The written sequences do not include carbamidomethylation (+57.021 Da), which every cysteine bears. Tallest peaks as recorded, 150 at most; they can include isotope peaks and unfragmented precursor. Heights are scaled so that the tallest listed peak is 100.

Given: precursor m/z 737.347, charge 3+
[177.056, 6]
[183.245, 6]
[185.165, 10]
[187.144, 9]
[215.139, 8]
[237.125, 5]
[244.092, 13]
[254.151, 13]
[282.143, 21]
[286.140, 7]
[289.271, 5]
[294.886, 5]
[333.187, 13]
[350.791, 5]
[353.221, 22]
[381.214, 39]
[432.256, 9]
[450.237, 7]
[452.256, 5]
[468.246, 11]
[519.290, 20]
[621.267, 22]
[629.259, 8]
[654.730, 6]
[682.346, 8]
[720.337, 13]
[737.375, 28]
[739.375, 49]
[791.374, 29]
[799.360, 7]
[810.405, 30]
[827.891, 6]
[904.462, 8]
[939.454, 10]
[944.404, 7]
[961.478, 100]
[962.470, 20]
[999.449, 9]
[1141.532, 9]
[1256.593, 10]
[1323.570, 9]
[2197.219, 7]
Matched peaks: a3 = 254.151; b3 = 282.143; y3 = 333.187; a4 = 353.221; b4 = 381.214; y4 = 432.256; b5-18 = 450.237; b5 = 468.246; y5 = 519.290; y6 = 682.346; y14-17^2 = 720.337; y7 = 739.375; y8 = 810.405; y9 = 939.454; y11 = 1141.532
Rank 1: [Gln->pyro-Glu]-QAVVSAQSSLDAMEAGYSVGTR
Match confidence: 90%
Mods: cyclisation to pyroglutamate on the N-terminus
Chemical formula: C92H148N26O35S
Calculated mass: 2209.0321 Da
Explained intensity: 43%
Backbone bonds with an ion: 11 of 21
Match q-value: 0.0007
Source protein: Outer membrane protein TolC (tolC, P02930)
Taxon: Escherichia coli
Order taken from the database: Q1-V3, A6-D11, A12-M13, G20-R22

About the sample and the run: Organisms in this study: Escherichia coli and Bacillus subtilis subsp. subtilis 6051-HGW. Recorded for this sample: strain: K12; material: cells; medium: M9 minimal medium with glucose; treatment: glucose-2-13C labeling; dose: 0% 13C2 glucose (natural abundance). Enzyme used for proteolysis: trypsin. Spectra were recorded on Q Exactive Plus using HCD fragmentation.